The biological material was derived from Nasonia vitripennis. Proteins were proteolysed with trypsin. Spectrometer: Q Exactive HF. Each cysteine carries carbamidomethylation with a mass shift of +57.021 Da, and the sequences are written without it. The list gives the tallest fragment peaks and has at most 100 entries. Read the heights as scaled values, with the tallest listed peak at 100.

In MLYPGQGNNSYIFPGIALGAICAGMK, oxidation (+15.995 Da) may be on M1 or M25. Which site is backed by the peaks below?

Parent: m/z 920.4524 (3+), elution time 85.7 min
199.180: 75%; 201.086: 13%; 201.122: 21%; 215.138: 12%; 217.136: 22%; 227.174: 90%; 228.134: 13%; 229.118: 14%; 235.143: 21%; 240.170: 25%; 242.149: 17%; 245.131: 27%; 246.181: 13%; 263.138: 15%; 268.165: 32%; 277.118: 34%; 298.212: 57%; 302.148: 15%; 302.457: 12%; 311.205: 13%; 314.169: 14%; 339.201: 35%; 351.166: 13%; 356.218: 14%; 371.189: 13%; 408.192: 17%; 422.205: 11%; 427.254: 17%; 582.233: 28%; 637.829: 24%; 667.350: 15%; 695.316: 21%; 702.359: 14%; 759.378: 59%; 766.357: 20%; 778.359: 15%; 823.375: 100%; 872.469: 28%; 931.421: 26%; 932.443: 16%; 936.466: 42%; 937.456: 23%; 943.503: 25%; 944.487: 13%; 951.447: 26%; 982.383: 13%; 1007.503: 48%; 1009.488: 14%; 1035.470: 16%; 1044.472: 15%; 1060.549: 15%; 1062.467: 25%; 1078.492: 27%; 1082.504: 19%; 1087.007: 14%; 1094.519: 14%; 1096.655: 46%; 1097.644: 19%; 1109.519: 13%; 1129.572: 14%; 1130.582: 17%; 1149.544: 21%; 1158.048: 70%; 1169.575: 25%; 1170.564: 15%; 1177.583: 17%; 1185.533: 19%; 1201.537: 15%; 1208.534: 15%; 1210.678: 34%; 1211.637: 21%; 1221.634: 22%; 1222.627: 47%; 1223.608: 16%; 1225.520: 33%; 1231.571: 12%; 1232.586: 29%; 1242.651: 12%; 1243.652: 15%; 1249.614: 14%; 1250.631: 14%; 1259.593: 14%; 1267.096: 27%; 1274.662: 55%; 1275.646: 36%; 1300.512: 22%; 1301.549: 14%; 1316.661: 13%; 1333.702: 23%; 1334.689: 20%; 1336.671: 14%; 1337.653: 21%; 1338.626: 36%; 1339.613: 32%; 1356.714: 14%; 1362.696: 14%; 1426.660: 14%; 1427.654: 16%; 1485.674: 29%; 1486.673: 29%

The site is M25: MLYPGQGNNSYIFPGIALGAICAGM[Oxidation]K. The site that agrees with y8 at 823.375, y10 at 1007.503 and y13 at 1274.662 is M25 and not M1.

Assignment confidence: 0.99
Identified fragments: 217.14 = a2; 242.15 = int GIA; 245.13 = b2; 268.17 = int PGI; 277.12 = y2-NH3; 298.21 = int IAL; 302.15 = int FPG; 339.20 = int PGIA; 351.17 = y3; 408.19 = b3; 422.21 = y4; 582.23 = y5; 637.83 = y13²⁺; 695.32 = y6; 702.36 = y7-CH4SO; 759.38 = y8-CH4SO; 766.36 = y7; 823.38 = y8; 936.47 = y9; 943.50 = y10-CH4SO; 1007.50 = y10; 1044.47 = b10-H2O; 1062.47 = b10; 1225.52 = b11; 1274.66 = y13; 1338.63 = b12; 1485.67 = b13; 1486.67 = b13+i